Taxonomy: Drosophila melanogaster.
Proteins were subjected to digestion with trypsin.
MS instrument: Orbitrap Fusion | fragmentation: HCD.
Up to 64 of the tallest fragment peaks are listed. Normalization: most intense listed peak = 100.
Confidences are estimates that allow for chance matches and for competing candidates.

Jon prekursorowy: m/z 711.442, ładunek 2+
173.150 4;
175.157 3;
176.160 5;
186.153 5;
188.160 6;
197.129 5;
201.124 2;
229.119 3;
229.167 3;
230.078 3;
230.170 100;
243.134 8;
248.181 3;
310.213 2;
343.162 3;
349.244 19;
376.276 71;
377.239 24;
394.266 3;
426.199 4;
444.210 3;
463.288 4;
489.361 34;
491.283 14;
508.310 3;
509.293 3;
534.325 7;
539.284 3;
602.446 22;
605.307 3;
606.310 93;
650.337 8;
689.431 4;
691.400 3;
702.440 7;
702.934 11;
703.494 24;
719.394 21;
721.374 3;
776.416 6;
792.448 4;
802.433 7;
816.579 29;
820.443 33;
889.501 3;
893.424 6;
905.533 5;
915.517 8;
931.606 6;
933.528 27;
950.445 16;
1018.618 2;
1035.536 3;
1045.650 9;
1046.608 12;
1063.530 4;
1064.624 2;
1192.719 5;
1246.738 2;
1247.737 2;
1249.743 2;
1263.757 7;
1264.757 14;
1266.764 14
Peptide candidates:
* (tmt)-FNDLTLIK(tmt): very high
Mods: a TMT 6/10/11-plex tag on the N-terminus and a TMT 6/10/11-plex tag on K8 | Molecular formula: C61[13C]8H114N12[15N]2O17 | Monoisotopic mass: 1420.8695 Da | Matched intensity: 78% | Observed mass: 1420.869 Da
Identified fragments: 376.276 (y1+); 489.361 (y2+); 602.446 (y3+); 703.494 (y4+); 816.579 (y5+); 931.606 (y6+); 1045.650 (y7+); 377.239 (b1+); 491.283 (b2+); 606.310 (b3+); 719.394 (b4+); 820.443 (b5+); 933.528 (b6+); 1046.608 (b7+); 802.433 (b5-H2O+); 915.517 (b6-H2O+); 349.244 (a1+); 463.288 (a2+); 691.400 (a4+); 792.448 (a5+); 905.533 (a6+); 1018.618 (a7+); 702.440 (precursor-H2O++); 702.934 (precursor-NH3++); 201.124 (int. DL-CO); 229.119 (int. DL); 230.078 (int. ND); 343.162 (int. NDL); 444.210 (int. NDLT); 230.170 (cleaved tag)